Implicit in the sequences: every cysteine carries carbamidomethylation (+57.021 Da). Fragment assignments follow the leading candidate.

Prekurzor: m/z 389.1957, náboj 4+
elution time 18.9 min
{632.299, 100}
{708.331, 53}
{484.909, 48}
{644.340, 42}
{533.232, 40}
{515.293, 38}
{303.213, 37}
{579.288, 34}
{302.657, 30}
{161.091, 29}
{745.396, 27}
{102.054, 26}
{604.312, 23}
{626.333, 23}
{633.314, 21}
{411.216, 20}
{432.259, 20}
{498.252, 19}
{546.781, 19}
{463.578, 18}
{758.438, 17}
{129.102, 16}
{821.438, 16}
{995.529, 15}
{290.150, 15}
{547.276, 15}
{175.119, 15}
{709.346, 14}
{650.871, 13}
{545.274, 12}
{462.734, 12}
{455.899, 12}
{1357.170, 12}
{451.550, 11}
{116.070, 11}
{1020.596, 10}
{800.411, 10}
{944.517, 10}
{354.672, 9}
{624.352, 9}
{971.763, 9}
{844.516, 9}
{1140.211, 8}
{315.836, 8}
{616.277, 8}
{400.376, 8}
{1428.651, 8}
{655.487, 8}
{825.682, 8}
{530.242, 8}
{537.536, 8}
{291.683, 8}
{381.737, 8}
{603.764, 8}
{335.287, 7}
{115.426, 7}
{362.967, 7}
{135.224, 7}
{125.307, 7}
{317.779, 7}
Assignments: 175.119 -> y(1) | 303.213 -> y(2) | 432.259 -> y(3) | 579.288 -> y(4) | 290.150 -> y(4)++ | 708.331 -> y(5) | 354.672 -> y(5)++ | 411.216 -> y(6)++ | 455.899 -> y(11)+++ | 484.909 -> y(12)+++ | 515.293 -> y(4)-CH4SO | 644.340 -> y(5)-CH4SO | 616.277 -> b(6)-H2O | 161.091 -> a(2) | 102.054 -> immonium E
Assignment: TSDRSSVLEM[Oxidation]EKR
Chance of being right: 99%
Mods: oxidation on M10 | Elemental formula: C61H108N20O25S | Theoretical neutral mass: 1552.7515 Da | Explained intensity: 38% | Cleavages seen: 8 of 12 | Protein match: Protein phosphatase 1 regulatory subunit 12B (PPP1R12B, O60237) | Protein positions: 925-937 | Organism: Homo sapiens | Measured neutral mass: 1552.754 Da | Order not shown by the fragments: D3-V7

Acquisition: The sample comes from Homo sapiens. Enzyme used for proteolysis: trypsin. Peptides were fragmented with HCD.